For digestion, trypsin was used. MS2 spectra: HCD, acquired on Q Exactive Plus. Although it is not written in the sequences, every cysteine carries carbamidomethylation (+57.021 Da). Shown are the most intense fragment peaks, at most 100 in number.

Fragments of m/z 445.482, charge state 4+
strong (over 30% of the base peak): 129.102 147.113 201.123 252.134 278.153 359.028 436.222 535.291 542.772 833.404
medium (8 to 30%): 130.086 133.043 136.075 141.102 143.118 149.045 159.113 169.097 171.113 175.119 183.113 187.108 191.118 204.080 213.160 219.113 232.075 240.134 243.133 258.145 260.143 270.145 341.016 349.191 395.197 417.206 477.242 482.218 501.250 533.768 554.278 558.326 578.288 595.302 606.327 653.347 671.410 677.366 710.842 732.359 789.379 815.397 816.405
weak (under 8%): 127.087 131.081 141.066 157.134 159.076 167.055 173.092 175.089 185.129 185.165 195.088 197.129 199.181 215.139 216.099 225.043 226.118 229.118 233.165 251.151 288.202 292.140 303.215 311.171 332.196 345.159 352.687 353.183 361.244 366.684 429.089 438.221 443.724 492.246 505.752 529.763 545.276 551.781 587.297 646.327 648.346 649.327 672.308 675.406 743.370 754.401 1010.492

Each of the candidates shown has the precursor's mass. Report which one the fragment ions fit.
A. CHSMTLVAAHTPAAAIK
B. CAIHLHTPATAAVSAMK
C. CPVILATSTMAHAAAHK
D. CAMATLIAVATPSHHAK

B. Series b and y, matched ions: 2 for A, 18 for B, 1 for C and 3 for D.

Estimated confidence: 99%
Identified fragments: 129.102 [y1-H2O], 130.086 [y1-NH3], 133.043 [a1], 147.113 [y1], 204.080 [a2], 232.075 [b2], 240.134 [internal-AVS-H2O], 252.134 [internal-TPA-H2O], 258.145 [internal-AVS], 260.143 [y2-H2O], 270.145 [internal-TPA], 278.153 [y2], 345.159 [b3], 349.191 [y3], 366.684 [b6++], 417.206 [b7++], 436.222 [y4], 482.218 [b4], 492.246 [b9-H2O++], 501.250 [b9++], 535.291 [y5], 542.772 [b10-H2O++], 551.781 [b10++], 578.288 [b11-H2O++], 587.297 [b11++], 595.302 [b5], 606.327 [y6], 677.366 [y7], 732.359 [b6], 815.397 [b7-H2O], 833.404 [b7]